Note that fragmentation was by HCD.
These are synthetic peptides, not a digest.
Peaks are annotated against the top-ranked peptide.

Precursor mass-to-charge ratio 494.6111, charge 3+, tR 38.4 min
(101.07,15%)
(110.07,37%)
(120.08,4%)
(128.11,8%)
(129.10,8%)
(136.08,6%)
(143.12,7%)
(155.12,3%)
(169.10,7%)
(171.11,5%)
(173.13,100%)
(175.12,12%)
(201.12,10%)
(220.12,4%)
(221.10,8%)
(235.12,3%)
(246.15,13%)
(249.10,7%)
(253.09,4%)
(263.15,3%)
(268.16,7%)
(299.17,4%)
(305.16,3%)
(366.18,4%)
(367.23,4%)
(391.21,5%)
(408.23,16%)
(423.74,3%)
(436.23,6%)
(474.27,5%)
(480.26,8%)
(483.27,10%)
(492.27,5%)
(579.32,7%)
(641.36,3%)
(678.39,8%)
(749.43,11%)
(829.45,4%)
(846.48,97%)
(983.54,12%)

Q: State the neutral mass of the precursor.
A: The m/z less the proton mass (1.00728), all multiplied by 3, is 1480.811 Da.

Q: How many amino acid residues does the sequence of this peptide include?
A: Number of residues: 14.

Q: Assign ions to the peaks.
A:
mz,ion
175.12,y1
480.26,y4
579.32,y5
678.39,y6
749.43,y7
846.48,y8
423.74,y8^2+
983.54,y9
492.27,y9^2+
641.36,y12^2+
201.12,b2
305.16,y2-17
829.45,y8-17
483.27,y9-18^2+
173.13,a2
143.12,internal GL-28
169.10,internal PA
171.11,internal GL
235.12,internal HP
268.16,internal PAV
299.17,internal GLQ
367.23,internal PAVV
436.23,internal GLQH
101.07,immonium Q
110.07,immonium H
120.08,immonium F

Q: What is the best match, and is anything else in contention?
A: TVGLQHPAVVSAFR, 99%